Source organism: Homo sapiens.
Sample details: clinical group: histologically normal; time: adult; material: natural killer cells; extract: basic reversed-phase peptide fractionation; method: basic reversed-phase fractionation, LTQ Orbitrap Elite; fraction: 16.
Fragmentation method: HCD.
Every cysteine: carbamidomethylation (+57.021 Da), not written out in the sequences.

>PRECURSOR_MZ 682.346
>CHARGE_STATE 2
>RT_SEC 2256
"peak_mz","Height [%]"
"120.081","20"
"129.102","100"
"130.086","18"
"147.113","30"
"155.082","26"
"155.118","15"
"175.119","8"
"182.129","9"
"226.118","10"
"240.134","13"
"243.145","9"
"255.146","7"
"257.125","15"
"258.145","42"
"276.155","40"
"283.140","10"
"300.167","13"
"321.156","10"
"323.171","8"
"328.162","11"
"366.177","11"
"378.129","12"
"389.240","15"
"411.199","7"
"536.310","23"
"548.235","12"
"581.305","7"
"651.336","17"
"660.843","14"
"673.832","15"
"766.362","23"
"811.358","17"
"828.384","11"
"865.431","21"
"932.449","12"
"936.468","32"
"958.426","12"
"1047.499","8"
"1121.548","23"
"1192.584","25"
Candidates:
- [Carbamyl]-KAGQAVDDFIEK | secure, 99%
Formula: C59H94N16O21
Intensity explained: 80%
Cleavages seen: 11 of 11
Measured neutral mass: 1362.677 Da
Interpreted peaks: immonium F = 120.081, y1-H2O = 129.102, y1-NH3 = 130.086, y1 = 147.113, b2-NH3 = 226.118, b2 = 243.145, internal-AGQ = 257.125, y2-H2O = 258.145, y2 = 276.155, b3-NH3 = 283.140, b3 = 300.167, internal-AGQA = 328.162, internal-DDF = 378.129, y3 = 389.240, b4-NH3 = 411.199, y4 = 536.310, b6-NH3 = 581.305, y5 = 651.336, prec-NH3++ = 673.832, y6 = 766.362, b8-NH3 = 811.358, b8 = 828.384, y7 = 865.431, y8 = 936.468, b9-NH3 = 958.426, y9-NH3 = 1047.499, y10 = 1121.548, y11 = 1192.584